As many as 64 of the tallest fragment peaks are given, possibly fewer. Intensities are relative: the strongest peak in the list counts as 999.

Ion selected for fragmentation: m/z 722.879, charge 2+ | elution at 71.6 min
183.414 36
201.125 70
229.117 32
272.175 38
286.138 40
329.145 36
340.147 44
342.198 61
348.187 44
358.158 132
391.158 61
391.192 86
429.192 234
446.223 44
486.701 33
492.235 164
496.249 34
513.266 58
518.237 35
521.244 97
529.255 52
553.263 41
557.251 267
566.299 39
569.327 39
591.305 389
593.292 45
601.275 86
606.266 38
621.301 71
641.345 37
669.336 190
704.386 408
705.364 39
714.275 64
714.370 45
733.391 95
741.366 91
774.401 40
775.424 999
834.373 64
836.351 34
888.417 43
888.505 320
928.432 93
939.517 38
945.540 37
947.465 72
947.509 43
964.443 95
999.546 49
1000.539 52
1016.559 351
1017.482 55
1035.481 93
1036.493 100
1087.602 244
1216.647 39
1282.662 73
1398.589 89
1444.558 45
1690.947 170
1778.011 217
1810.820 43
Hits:
* DLEAQIAIVTESR (0.99)
Theoretical neutral mass: 1443.7569 Da
Backbone bonds with an ion: 9 of 12
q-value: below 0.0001
Protein's organism: Bos taurus
Precursor neutral mass: 1443.743 Da
Fragment ions: 201.13 a2, 229.12 b2, 329.15 int. EAQ, 340.15 b3-H2O, 358.16 b3, 391.19 y3, 429.19 b4, 492.24 y4, 529.26 a5, 557.25 b5, 591.31 y5, 704.39 y6, 714.37 precursor-NH3++, 741.37 b7, 775.42 y7, 888.51 y8, 999.55 y9-NH3, 1016.56 y9, 1087.60 y10, 1216.65 y11

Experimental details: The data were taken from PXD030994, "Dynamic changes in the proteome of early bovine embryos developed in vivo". The sample was sourced from Bos taurus. The study follows proteome changes across preimplantation development of bovine embryos produced in vivo in superovulated, inseminated donor cows. Pools of embryos at successive stages (8-12 cell, morula, compact morula, blastocyst in these runs) were compared by label-free spectral counting, with pairwise comparisons between consecutive stages. Conditions of this sample: strain: Holstein (donor dams); material: pooled embryos; setting: developed in vivo; time: 8-12 cell stage. Digestion was done with trypsin. Run on timsTOF Pro.